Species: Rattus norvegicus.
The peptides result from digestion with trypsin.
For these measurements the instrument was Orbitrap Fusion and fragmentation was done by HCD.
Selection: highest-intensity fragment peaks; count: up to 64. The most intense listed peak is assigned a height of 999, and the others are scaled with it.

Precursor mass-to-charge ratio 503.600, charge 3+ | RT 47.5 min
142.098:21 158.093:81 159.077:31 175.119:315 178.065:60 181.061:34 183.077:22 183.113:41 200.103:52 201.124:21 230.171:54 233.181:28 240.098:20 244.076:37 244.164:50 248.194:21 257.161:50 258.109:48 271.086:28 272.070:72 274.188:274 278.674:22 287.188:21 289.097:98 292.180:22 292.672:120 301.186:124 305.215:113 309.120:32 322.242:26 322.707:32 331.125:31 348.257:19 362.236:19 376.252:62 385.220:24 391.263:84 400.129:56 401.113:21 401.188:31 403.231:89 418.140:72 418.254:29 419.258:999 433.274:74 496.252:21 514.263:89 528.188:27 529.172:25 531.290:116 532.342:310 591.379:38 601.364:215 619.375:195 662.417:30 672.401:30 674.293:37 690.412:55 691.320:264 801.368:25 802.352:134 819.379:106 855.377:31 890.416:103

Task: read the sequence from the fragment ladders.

Precursor at m/z 503.600 and 3+, hence neutral mass 1507.778 Da.

y ladder as read from the C-terminus, with water plus a proton (19.018) as the base:
y1 175.119: +156.101 = R
y2 274.188: +99.069 = V
y3 403.231: +129.043 = E
y4 531.290: +128.059 = Q
y5 691.320: +160.030 = C(+57.02)
y6 819.379: +128.059 = Q
y7 890.416: +71.037 = A
Taking the last y ion from MH+ leaves 618.37 = a gap, not read here

b series read N-terminus first; origin at a proton (1.007):
b1 419.258: +418.251 = N with the terminal +304.21
b2 532.342: +113.084 = L/I
b3 619.375: +87.033 = S
b4 690.412: +71.037 = A

With a calculated mass of 1507.774 Da, (tmtpro)-NLSAQC(cam)QEVR is the matched peptide. Caveat: nothing in these steps tells L from I.

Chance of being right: 99%
Matched peaks: 158.093 is y1-NH3; 159.077 is SA internal; 175.119 is y1; 183.113 is LS-H2O internal; 200.103 is AQ internal; 201.124 is LS internal; 240.098 is QE-H2O internal; 257.161 is y2-NH3; 258.109 is QE internal; 274.188 is y2; 289.097 is QC(cam) internal; 305.215 is whole tag; 385.220 is y3-H2O; 391.263 is a1; 400.129 is C(cam)QE-H2O internal; 401.188 is y6-H2O++; 403.231 is y3; 418.140 is C(cam)QE internal; 419.258 is b1; 514.263 is y4-NH3; 531.290 is y4; 532.342 is b2; 591.379 is a3; 601.364 is b3-H2O; 619.375 is b3; 662.417 is a4; 672.401 is b4-H2O; 674.293 is y5-NH3; 690.412 is b4; 691.320 is y5; 801.368 is y6-H2O; 802.352 is y6-NH3; 819.379 is y6; 890.416 is y7